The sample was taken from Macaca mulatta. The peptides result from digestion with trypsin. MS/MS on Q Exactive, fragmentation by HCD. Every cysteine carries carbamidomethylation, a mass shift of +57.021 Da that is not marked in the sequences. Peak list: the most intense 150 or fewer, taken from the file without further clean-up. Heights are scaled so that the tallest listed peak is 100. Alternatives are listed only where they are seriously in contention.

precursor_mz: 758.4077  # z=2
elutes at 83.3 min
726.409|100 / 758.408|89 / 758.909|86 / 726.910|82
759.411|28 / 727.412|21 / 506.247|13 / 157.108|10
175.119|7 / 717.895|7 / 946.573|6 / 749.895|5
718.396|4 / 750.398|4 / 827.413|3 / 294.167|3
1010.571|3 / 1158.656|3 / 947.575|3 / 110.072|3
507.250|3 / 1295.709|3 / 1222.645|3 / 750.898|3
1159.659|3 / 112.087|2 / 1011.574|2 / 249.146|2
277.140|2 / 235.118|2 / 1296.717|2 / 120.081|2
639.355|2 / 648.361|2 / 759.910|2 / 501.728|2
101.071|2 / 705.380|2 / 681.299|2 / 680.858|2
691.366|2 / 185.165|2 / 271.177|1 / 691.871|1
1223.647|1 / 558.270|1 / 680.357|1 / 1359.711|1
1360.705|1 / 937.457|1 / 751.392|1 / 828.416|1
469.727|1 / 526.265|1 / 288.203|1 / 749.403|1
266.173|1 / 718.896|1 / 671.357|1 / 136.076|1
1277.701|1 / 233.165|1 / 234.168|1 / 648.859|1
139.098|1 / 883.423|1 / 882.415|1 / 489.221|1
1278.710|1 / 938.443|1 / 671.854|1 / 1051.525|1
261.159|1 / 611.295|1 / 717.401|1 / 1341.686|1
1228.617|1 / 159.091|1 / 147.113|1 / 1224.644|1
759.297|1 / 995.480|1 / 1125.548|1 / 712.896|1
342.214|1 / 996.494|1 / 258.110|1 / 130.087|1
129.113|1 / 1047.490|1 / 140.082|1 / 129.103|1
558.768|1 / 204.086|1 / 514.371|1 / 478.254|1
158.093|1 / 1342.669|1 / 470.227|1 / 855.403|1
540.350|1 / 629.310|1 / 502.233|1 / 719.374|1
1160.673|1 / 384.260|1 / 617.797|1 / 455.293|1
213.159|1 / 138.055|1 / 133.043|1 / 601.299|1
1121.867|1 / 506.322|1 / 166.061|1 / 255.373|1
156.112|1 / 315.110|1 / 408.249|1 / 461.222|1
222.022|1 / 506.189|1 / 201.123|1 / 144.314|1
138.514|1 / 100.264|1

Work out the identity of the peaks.
110.072: Imm-H | 112.087: Imm-R-NH3 | 129.113: a(1) | 136.076: Imm-Y | 157.108: y(1)-H2O | 158.093: y(1)-NH3 | 175.119: y(1) | 266.173: a(2) | 271.177: y(2)-NH3 | 277.140: b(2)-NH3 | 288.203: y(2) | 294.167: b(2) | 384.260: y(3)-NH3 | 478.254: a(4) | 489.221: b(4)-NH3 | 501.728: b(8)²⁺ | 502.233: b(8)²⁺ M+1 | 506.247: b(4) | 507.250: b(4) M+1 | 514.371: y(4) | 558.270: b(9)²⁺ | 558.768: b(9)²⁺ M+1 | 648.361: y(11)-CH4SO²⁺ | 648.859: y(11)-CH4SO²⁺ M+1 | 671.357: b(11)²⁺ | 671.854: b(11)²⁺ M+1 | 680.357: y(11)²⁺ | 680.858: y(11)²⁺ M+1 | 726.409: prec-CH4SO²⁺ | 726.910: prec-CH4SO²⁺ M+1 | 727.412: prec-CH4SO²⁺ M+2 | 749.403: prec-H2O²⁺ | 749.895: prec-NH3²⁺ | 750.398: prec-NH3²⁺ M+1 | 750.898: prec-NH3²⁺ M+2 | 751.392: prec-NH3²⁺ M+3 | 758.408: prec²⁺ | 758.909: prec²⁺ M+1 | 759.411: prec²⁺ M+2 | 759.910: prec²⁺ M+3 | 938.443: b(8)-CH4SO | 946.573: y(8)-CH4SO | 947.575: y(8)-CH4SO M+1 | 1010.571: y(8) | 1011.574: y(8) M+1 | 1158.656: y(10)-CH4SO | 1159.659: y(10)-CH4SO M+1 | 1160.673: y(10)-CH4SO M+2 | 1222.645: y(10) | 1223.647: y(10) M+1 | 1224.644: y(10) M+2 | 1228.617: b(10) | 1277.701: b(11)-CH4SO | 1278.710: b(11)-CH4SO M+1 | 1295.709: y(11)-CH4SO | 1296.717: y(11)-CH4SO M+1 | 1359.711: y(11) | 1360.705: y(11) M+1

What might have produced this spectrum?
1. RHPDYSVM(+15.99)LLLR: 99%

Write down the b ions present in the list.
b2, b4, b8, b9, b10 and b11.

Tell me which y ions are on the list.
y1, y2, y4, y8, y10 and y11.